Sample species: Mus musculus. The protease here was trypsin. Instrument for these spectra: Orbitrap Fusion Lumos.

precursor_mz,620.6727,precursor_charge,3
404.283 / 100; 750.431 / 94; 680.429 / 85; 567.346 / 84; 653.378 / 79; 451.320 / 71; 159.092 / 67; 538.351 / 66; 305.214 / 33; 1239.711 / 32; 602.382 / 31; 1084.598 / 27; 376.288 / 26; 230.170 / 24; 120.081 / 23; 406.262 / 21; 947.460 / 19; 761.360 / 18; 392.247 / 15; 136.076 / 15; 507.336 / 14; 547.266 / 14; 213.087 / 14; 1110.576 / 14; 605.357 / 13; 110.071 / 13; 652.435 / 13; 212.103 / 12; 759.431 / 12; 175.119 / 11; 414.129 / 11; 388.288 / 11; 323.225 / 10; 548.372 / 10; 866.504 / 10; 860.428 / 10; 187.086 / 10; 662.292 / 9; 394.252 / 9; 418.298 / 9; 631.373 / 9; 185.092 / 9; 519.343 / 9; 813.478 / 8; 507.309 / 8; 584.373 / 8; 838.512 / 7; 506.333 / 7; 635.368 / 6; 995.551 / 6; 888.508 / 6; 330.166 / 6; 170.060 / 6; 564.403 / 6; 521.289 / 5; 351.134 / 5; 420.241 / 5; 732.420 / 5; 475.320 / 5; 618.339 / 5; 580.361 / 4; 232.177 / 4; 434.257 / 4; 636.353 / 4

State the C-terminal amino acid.
That is lysine (K).

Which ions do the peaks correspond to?
immonium Y = 136.076; immonium W = 159.092; internal DP-28 = 185.092; internal DP = 213.087; whole tag = 305.214; a1 = 376.288; b1 = 404.283; y1 = 451.320; y2 = 538.351; b2 = 567.346; y3-18 = 635.368; y3-17 = 636.353; a3 = 652.435; y3 = 653.378; b3 = 680.429; y4-18 = 732.420; y4 = 750.431; a4 = 838.512; b4 = 866.504; b5 = 995.551; b6 = 1110.576

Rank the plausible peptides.
[TMTpro]-VYLWEDPN[Deamidated]SK[TMTpro]
Estimated probability: 0.99
Alternative assignments: -

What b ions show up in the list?
b1, b2, b3, b4, b5 and b6.

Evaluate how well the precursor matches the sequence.
The calculated value is m/z 620.6727, and the resulting error is 0.0 ppm.

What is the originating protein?
Fatty acid synthase (Fasn, P19096), residues 958 to 967.

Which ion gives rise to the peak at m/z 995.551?
Identity of m/z 995.551: b5 - the first 5 residues (VYLWE), charge 1+.